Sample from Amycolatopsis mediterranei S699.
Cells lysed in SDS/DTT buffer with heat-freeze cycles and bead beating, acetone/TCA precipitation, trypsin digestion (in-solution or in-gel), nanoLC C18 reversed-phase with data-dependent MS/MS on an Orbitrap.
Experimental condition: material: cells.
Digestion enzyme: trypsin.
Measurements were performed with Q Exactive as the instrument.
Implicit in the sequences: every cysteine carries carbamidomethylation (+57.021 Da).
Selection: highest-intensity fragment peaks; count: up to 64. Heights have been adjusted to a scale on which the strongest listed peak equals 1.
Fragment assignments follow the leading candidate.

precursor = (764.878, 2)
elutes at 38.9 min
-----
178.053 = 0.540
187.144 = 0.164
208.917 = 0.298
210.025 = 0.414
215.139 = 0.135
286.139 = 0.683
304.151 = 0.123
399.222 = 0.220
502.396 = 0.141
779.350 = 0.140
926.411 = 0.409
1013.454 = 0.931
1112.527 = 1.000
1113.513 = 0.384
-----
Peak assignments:
y7	779.35
y8 +F	926.41
y9 +S	1013.45
y10 +V	1112.53
b3 +TTT	304.15
b3-H2O	286.14
b4-H2O	399.22
TI-CO internal	187.14
TI internal	215.14
Plausible peptides:
1. TTTIVSFSTDETAR [high, 90%]
Mods: none; Molecular formula: C64H105N17O26; Calculated monoisotopic mass: 1527.7417 Da; Matched intensity: 68%; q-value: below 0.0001; Organism: Amycolatopsis mediterranei; Observed mass: 1527.741 Da; Order not fixed by the main ion series: S8-R14